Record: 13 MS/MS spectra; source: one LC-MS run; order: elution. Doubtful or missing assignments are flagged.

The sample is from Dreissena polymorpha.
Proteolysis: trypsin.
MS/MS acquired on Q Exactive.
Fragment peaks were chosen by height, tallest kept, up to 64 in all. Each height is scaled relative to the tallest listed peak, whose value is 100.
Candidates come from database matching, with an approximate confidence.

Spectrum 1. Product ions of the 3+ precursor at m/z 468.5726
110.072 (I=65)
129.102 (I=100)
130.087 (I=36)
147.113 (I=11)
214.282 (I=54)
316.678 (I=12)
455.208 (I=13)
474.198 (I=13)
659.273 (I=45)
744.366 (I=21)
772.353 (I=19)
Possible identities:
  SRDDGQLHGYKK	90%
Elemental formula: C59H94N20O20
Explained peaks: y1 = 147.113, y5^2+ = 316.678, b4 = 474.198, b6 = 659.273, b7 = 772.353, b8^2+ = 455.208, y1-H2O = 129.102, y1-NH3 = 130.087, Imm-H = 110.072

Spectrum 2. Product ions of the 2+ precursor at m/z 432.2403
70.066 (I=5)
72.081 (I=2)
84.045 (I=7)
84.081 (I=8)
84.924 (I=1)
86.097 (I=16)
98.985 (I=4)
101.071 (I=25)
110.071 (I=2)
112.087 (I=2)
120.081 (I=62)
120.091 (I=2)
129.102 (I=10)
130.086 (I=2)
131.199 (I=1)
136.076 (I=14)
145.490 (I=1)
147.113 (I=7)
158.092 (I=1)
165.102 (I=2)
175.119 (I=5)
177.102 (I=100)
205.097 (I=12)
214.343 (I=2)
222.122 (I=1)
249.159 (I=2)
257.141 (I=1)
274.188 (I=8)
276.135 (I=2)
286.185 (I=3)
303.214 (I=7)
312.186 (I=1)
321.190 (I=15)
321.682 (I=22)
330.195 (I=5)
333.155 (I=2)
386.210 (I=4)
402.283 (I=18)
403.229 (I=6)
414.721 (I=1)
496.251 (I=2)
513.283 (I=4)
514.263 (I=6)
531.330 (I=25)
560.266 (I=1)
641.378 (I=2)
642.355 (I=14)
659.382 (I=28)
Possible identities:
  GFQEVRK	85%
Elemental formula: C38H62N12O11
Explained peaks: y1 = 147.113, y2 = 303.214, y3 = 402.283, y4 = 531.330, y5 = 659.382, y5^2+ = 330.195, b2 = 205.097, b3 = 333.155, y1-H2O = 129.102, y1-NH3 = 130.086, y2-NH3 = 286.185, y5-H2O = 641.378, y5-NH3 = 642.355, y5-H2O^2+ = 321.190, y5-NH3^2+ = 321.682, a2 = 177.102, int FQ = 276.135, Imm-V = 72.081, Imm-E-H2O = 84.045, Imm-K-NH3 = 84.081, Imm-Q = 101.071, Imm-R-NH3 = 112.087, Imm-F = 120.081

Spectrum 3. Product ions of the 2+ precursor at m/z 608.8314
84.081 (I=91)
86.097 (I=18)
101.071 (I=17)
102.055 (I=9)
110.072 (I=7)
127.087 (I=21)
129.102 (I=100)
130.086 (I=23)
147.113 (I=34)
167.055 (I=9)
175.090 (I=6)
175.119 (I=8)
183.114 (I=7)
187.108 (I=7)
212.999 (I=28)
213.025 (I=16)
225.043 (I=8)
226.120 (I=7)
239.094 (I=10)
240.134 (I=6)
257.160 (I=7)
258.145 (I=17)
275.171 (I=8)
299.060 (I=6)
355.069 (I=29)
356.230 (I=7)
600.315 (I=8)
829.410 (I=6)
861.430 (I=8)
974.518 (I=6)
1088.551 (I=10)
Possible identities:
  KNLSQEELQK	98%
Elemental formula: C51H89N15O19
Explained peaks: y1 = 147.113, y2 = 275.171, y7 = 861.430, y8 = 974.518, y9 = 1088.551, b3 = 356.230, b7 = 829.410, y1-H2O = 129.102, y1-NH3 = 130.086, y2-H2O = 257.160, y2-NH3 = 258.145, b2-NH3 = 226.120, p-NH3^2+ = 600.315, Imm-K-NH3 = 84.081, Imm-L/I = 86.097, Imm-Q = 101.071, Imm-E = 102.055

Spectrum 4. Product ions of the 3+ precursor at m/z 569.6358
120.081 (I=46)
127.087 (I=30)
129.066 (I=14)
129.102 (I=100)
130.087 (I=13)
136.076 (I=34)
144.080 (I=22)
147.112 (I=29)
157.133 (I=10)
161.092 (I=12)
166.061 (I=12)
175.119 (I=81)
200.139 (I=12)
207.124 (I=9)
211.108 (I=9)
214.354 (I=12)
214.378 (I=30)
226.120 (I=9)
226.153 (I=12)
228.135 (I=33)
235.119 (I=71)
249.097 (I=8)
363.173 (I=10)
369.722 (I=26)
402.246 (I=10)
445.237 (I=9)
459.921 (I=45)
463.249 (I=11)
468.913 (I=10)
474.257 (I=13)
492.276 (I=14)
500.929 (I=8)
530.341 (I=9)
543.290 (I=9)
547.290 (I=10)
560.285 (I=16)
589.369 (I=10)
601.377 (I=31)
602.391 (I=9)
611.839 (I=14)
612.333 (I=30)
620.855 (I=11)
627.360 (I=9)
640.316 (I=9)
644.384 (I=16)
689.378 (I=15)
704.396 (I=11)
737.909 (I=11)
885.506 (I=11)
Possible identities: unassigned

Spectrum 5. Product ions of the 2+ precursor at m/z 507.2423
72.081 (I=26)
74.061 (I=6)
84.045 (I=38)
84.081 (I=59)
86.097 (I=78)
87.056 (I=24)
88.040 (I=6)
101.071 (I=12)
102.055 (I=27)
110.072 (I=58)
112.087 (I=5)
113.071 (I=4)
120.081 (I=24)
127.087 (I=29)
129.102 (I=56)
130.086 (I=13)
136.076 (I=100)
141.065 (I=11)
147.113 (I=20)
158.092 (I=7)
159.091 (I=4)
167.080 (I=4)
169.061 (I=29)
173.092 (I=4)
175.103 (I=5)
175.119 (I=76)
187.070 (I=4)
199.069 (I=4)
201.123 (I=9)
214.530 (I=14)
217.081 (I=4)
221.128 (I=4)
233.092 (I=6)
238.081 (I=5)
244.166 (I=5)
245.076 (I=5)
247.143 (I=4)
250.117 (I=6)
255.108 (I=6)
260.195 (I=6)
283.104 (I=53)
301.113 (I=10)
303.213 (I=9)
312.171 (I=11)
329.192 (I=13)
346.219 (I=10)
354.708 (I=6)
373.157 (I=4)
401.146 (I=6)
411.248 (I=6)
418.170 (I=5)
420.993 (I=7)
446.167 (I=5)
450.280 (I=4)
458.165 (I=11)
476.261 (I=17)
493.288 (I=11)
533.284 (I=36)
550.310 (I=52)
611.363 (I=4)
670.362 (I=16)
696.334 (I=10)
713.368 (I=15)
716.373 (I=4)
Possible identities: no reliable match

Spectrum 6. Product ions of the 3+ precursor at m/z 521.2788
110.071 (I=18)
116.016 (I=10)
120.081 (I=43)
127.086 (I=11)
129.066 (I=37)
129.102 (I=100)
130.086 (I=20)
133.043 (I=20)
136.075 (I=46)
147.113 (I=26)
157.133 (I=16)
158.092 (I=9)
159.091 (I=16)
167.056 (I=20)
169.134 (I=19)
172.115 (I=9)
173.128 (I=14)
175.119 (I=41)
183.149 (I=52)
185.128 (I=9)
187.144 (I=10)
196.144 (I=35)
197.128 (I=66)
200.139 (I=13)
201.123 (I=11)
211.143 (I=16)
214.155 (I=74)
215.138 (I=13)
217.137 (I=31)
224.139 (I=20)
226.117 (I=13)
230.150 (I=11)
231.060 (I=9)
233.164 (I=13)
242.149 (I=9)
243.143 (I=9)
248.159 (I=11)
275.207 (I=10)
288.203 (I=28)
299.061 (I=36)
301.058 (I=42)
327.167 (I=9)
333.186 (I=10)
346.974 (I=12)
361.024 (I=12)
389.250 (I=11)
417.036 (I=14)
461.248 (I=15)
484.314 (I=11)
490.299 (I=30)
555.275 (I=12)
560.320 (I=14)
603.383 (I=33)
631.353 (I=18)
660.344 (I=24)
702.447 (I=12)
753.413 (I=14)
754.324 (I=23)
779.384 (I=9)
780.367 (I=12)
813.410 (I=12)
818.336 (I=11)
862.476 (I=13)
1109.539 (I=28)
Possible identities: not identified

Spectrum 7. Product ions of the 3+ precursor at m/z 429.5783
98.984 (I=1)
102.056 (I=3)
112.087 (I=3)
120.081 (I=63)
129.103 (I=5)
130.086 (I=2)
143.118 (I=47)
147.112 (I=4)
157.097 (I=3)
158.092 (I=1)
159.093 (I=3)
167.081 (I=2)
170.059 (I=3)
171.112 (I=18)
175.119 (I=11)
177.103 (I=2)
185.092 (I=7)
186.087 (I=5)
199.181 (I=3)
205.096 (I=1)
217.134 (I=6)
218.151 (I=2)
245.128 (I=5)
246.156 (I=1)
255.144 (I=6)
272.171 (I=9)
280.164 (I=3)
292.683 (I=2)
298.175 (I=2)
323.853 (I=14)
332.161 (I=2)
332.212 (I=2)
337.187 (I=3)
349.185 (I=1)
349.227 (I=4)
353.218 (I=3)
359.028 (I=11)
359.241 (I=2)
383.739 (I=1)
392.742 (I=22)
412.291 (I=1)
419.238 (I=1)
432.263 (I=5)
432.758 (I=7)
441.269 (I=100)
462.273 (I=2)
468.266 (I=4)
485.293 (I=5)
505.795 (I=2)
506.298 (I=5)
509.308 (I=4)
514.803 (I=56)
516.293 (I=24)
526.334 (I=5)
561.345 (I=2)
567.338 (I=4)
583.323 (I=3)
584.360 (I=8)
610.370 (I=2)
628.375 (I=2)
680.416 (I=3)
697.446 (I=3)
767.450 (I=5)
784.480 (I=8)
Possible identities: unassigned

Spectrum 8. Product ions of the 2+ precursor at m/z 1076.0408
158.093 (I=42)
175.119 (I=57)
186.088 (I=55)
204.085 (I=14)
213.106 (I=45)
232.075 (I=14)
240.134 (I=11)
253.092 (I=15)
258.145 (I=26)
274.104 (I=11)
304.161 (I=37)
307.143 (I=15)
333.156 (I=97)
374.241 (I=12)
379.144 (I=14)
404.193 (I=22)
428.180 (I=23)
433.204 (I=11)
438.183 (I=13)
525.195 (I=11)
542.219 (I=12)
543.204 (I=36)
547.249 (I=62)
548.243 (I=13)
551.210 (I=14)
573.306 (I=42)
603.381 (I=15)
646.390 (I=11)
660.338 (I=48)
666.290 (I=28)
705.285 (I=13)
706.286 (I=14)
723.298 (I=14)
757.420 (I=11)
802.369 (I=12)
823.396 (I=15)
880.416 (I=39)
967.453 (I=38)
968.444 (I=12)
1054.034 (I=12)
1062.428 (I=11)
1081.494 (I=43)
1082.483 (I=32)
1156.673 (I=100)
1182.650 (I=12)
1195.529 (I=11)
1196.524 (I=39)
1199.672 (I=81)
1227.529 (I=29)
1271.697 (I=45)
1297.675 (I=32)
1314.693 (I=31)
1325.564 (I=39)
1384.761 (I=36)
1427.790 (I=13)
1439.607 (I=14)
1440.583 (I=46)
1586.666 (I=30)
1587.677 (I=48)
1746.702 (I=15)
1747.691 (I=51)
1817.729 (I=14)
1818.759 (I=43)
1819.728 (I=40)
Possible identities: unassigned

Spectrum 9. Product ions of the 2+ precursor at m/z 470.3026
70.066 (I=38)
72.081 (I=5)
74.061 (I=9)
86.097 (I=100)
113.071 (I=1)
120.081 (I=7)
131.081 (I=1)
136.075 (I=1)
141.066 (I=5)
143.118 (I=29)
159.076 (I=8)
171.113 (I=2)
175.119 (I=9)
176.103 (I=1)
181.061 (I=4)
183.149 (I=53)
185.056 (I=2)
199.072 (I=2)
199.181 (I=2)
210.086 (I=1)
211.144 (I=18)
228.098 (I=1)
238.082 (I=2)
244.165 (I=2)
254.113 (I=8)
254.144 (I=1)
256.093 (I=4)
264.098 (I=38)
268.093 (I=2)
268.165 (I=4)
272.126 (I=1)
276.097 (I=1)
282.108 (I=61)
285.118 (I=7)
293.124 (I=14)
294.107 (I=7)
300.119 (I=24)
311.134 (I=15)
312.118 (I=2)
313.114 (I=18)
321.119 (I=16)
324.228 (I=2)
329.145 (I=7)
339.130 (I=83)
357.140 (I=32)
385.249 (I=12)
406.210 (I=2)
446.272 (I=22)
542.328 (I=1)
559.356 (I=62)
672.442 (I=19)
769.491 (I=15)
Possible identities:
  GLPILGTLR	80%
Explained peaks: y1 = 175.119, y4 = 446.272, y5 = 559.356, y6 = 672.442, y7 = 769.491, y7^2+ = 385.249, b2 = 171.113, b3 = 268.165, y5-NH3 = 542.328, a2 = 143.118, int GT-CO = 131.081, int GT-H2O = 141.066, int GT = 159.076, int LP-CO = 183.149, int LP = 211.144, int LPI = 324.228, Imm-P = 70.066, Imm-T = 74.061, Imm-L/I = 86.097

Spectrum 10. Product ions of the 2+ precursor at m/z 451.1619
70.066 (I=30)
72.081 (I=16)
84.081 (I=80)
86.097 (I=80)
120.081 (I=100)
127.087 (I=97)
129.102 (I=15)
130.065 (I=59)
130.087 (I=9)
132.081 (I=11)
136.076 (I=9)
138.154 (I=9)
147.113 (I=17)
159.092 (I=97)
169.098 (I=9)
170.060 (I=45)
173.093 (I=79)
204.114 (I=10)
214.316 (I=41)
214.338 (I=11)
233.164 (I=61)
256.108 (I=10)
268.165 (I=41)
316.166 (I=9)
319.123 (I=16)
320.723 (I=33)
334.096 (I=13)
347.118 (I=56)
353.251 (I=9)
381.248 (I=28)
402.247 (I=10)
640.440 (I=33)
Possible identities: none found

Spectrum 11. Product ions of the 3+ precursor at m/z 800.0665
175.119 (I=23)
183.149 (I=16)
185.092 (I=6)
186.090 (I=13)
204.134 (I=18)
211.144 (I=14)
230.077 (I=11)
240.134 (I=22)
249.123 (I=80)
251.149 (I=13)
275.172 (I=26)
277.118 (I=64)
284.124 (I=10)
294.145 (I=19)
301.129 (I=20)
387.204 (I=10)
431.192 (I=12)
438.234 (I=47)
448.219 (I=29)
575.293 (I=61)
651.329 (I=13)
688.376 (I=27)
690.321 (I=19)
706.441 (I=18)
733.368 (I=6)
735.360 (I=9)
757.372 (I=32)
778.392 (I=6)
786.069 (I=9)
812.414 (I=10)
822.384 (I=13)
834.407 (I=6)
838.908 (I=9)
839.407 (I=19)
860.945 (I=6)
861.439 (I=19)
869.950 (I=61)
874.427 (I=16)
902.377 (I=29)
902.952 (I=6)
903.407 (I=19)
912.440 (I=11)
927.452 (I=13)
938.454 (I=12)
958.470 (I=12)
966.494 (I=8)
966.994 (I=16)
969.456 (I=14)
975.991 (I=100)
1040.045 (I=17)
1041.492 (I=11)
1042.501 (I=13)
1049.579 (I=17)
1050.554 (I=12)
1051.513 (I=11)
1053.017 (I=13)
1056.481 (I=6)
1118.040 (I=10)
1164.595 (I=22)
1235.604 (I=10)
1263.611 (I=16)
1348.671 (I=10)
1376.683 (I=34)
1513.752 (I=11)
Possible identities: unidentified

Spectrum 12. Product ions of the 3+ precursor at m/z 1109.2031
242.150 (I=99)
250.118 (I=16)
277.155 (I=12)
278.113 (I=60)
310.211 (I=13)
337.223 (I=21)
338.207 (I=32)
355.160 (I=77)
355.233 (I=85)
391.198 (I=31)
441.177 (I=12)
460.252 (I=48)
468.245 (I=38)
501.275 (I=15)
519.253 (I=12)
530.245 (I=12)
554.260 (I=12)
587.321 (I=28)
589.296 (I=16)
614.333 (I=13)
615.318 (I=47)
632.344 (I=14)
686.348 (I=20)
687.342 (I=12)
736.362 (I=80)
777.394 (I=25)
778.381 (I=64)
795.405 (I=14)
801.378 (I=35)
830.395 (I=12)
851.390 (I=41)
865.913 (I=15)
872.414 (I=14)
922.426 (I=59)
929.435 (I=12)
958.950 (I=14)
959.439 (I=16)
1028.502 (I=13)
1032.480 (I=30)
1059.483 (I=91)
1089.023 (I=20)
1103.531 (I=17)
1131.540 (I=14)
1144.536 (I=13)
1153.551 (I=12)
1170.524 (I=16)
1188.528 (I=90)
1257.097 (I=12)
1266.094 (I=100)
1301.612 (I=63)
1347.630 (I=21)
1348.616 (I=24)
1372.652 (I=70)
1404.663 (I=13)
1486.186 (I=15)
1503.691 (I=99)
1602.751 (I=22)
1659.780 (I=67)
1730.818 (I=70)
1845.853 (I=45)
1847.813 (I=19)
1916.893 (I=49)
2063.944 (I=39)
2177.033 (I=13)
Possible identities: none found

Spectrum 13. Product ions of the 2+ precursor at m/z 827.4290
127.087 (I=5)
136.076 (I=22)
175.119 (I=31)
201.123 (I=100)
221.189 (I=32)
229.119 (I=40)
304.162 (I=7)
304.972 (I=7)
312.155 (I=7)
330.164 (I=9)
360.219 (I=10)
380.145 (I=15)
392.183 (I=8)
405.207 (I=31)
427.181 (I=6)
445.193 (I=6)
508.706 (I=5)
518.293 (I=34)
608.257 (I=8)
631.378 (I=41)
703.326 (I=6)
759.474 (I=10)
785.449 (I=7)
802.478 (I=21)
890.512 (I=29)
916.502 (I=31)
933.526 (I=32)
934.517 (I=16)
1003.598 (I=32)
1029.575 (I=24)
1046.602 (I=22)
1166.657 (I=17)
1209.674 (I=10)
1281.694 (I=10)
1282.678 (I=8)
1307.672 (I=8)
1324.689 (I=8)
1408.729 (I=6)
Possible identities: no confident match